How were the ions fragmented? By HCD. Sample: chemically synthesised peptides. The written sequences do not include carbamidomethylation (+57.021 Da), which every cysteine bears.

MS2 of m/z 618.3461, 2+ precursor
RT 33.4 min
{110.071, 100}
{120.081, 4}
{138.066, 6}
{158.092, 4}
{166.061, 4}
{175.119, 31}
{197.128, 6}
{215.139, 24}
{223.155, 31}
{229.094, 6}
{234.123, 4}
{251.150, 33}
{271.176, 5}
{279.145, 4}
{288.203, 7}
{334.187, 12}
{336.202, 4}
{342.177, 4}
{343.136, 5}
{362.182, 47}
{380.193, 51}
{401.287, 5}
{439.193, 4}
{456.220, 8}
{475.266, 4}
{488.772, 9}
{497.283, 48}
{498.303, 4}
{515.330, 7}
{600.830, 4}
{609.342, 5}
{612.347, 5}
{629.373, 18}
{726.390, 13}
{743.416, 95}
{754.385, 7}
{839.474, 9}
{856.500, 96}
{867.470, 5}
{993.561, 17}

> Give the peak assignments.
110.071 is Imm-H; 856.500 is y7; 743.416 is y6; 380.193 is b3; 497.283 is y8++; 362.182 is b3-H2O; 251.150 is int. LH; 223.155 is int. LH-CO; 175.119 is y1; 215.139 is a2; 629.373 is y5; 993.561 is y8; 726.390 is y6-NH3; 488.772 is y8-NH3++; 839.474 is y7-NH3; 456.220 is int. LNNN; 515.330 is y4; 288.203 is y2; 229.094 is int. NN; 343.136 is int. NNN; 401.287 is y3; 271.176 is y2-NH3; 609.342 is parent-H2O++; 612.347 is y5-NH3; 342.177 is int. LNN; 498.303 is y4-NH3; 475.266 is b4-H2O; 158.092 is y1-NH3

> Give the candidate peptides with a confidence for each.
ELHLNNNLLR
Estimated confidence: 0.99

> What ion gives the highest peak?
You are looking at Imm-H at m/z 110.071, which corresponds to the immonium ion of histidine.

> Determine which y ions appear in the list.
y1, y2, y3, y4, y5, y6, y7 and y8.

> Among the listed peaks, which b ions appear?
b3.

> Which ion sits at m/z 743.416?
The peak at m/z 743.416 belongs to y6, i.e. the last 6 residues (NNNLLR), charge 1+.